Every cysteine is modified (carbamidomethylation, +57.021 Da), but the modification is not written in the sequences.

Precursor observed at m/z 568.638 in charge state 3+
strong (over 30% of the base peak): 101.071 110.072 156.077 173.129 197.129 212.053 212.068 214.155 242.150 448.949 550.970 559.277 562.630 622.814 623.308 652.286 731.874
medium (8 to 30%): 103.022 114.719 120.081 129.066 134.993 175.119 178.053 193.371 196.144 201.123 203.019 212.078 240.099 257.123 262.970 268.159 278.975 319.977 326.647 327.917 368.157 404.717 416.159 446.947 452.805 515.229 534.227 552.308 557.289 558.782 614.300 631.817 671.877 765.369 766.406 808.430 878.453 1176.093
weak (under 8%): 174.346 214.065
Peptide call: QISLQQQLIHVMEH
Confidence: 99%
Chemical formula: C74H122N22O22S
Calculated mass: 1702.8825 Da
Intensity explained: 55%
Organism: Homo sapiens
Order not fixed by the main ion series: Q1-I2, S3-L4, M12-E13
Peak annotations:
- 101.071: a1+
- 110.072: immonium H
- 156.077: y1+
- 173.129: internal IS-CO
- 201.123: internal IS
- 214.155: a2+
- 242.150: b2+
- 257.123: internal QQ
- 326.647: y5++
- 416.159: y3+
- 515.229: y4+
- 552.308: b5-H2O+
- 558.782: y9-H2O++
- 559.277: y9-NH3++
- 562.630: prec-H2O+++
- 622.814: y10-H2O++
- 623.308: y10-NH3++
- 631.817: y10++
- 652.286: y5+
- 731.874: y12++
- 765.369: y6+
- 766.406: b13-NH3++
- 808.430: b7-H2O+
- 878.453: y7+

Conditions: The sample was taken from Homo sapiens. The sample: strain: U2OS; material: cells; method: Q Exactive HF. Peptides were fragmented with HCD.